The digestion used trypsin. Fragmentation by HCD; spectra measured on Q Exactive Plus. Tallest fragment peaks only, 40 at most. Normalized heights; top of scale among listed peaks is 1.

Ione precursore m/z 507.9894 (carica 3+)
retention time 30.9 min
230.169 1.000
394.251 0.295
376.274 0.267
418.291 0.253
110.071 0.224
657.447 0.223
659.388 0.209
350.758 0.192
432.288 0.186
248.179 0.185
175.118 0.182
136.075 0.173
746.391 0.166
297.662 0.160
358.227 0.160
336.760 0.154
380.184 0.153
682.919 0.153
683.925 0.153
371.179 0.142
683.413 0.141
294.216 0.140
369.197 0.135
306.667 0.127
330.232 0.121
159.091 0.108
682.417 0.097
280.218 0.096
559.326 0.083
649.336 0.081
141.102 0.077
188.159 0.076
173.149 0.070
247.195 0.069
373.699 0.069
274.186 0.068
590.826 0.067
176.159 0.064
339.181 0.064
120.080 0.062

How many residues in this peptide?
A total of 7 residues.

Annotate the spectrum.
imm(Y) = 136.075, intact tag = 230.169, b1++ = 294.216, b2++ = 350.758, y1 = 376.274, b3++ = 432.288, y4 = 659.388

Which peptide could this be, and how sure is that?
(+229.16)-K(+229.16)LYPEGK(+229.16)
Conf.: 0.98

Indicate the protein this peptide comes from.
Mediator of RNA polymerase II transcription subunit 23 (Med23, Q80YQ2), residues 189 to 195.